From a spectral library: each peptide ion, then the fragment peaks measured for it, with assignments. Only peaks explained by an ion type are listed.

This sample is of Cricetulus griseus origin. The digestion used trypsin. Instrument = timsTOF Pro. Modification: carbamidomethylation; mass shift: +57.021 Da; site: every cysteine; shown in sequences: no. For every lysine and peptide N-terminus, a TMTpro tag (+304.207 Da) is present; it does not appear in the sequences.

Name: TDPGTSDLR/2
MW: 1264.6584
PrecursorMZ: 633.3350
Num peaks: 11
175.118 254 y1
288.203 93 y2
490.261 19 y4
521.288 233 b2
618.342 18 b3
727.368 34 y7-H2O
728.361 94 y7-NH3
745.381 999 y7
843.388 35 y8-NH3
978.477 97 b7
1265.667 377 precursor
Probability: 0.98